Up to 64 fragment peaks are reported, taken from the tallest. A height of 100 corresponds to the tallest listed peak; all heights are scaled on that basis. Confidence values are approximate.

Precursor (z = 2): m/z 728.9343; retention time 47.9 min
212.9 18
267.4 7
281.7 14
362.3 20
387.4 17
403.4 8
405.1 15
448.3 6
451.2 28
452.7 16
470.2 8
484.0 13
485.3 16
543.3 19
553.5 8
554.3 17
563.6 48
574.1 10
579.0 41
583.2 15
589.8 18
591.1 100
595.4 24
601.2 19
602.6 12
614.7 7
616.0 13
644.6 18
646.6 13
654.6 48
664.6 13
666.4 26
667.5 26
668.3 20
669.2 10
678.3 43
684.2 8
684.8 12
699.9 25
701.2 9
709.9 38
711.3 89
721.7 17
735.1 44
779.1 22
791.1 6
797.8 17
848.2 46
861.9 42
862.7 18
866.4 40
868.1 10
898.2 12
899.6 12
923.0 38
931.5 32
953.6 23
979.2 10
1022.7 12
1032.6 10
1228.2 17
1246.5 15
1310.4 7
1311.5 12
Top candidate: VLVLGLALSGMNAAK
Posterior probability: 0.99
Elemental formula: C65H117N17O18S
Monoisotopic mass: 1455.8483 Da
Precursor mass error: +3.9 ppm
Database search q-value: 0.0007
Protein: UDP-N-acetylmuramoylalanine--D-glutamate ligase (murD, A0A2T5IR27)
Protein positions: 12-26
Protein's organism: Trichococcus patagoniensis
Measured neutral mass: 1455.854 Da
Peak labels:
212.9 18 b2
267.4 7 ?
281.7 14 ?
362.3 20 ?
387.4 17 ?
403.4 8 ?
405.1 15 ?
448.3 6 ?
451.2 28 ?
452.7 16 ?
470.2 8 ?
484.0 13 ?
485.3 16 ?
543.3 19 ?
553.5 8 ?
554.3 17 ?
563.6 48 ?
574.1 10 y6-NH3
579.0 41 ?
583.2 15 ?
589.8 18 ?
591.1 100 y6
595.4 24 b6
601.2 19 ?
602.6 12 ?
614.7 7 ?
616.0 13 ?
644.6 18 ?
646.6 13 ?
654.6 48 ?
664.6 13 ?
666.4 26 b7
667.5 26 ?
668.3 20 ?
669.2 10 ?
678.3 43 y7
684.2 8 ?
684.8 12 ?
699.9 25 ?
701.2 9 ?
709.9 38 ?
711.3 89 ?
721.7 17 ?
735.1 44 ?
779.1 22 ?
791.1 6 y8
797.8 17 ?
848.2 46 ?
861.9 42 y9
862.7 18 ?
866.4 40 b9
868.1 10 ?
898.2 12 ?
899.6 12 ?
923.0 38 ?
931.5 32 ?
953.6 23 ?
979.2 10 ?
1022.7 12 ?
1032.6 10 y11
1228.2 17 ?
1246.5 15 ?
1310.4 7 b14
1311.5 12 ?

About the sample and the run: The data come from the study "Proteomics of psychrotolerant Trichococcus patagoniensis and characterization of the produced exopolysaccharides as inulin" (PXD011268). Organism(s): Trichococcus patagoniensis. Recorded for this sample: strain: DSM 18806T; material: cells; treatment: growth at 30 °C; extract: French press lysate, in-gel tryptic digest; fraction: gel slice b. Proteins were digested with trypsin. For these measurements the instrument was LTQ Orbitrap and fragmentation was done by CID. Fragments were measured at unit resolution, so match them within 0.5 m/z.